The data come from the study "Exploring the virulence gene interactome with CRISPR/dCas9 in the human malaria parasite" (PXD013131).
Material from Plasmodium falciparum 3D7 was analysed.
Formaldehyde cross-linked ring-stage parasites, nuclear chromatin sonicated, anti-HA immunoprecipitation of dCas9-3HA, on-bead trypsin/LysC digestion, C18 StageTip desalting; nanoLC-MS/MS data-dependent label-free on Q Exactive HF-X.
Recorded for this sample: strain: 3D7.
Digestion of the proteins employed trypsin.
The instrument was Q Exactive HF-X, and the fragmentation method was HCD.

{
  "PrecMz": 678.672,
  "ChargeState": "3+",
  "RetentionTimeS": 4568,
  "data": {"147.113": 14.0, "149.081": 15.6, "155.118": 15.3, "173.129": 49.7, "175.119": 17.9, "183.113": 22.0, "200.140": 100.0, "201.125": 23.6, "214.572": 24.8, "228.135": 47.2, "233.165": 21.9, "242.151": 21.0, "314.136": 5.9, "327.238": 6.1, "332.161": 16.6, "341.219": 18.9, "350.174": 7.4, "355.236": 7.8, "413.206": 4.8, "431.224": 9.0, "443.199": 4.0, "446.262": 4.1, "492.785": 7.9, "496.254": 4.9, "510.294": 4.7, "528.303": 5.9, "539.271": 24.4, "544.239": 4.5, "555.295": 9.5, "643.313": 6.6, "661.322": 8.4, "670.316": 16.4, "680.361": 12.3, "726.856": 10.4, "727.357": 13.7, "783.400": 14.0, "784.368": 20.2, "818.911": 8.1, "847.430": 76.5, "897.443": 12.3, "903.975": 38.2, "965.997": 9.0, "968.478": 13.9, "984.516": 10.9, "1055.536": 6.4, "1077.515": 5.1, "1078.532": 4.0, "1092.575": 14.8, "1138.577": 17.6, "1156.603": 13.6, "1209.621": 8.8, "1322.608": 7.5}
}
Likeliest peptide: SSIFDM[Oxidation]KAGLALNDNFFK (prob. 0.90)
Modified residues: oxidation on M6
Chemical formula: C92H140N22O28S
Matched intensity: 13%
Cleavages seen: 8 of 17
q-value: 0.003
Protein: Glyceraldehyde-3-phosphate dehydrogenase (PF3D7_1462800, Q8IKK7)
Protein positions: 295-312
Taxon: Plasmodium falciparum
Observed mass: 2032.994 Da
Ions assigned: y1 +K at 147.113, y4 +NFF at 555.295, y5 +D at 670.316, y6 +N at 784.368, y7 +L at 897.443, y8 +A at 968.478, y10 +GL at 1138.577, y11 +A at 1209.621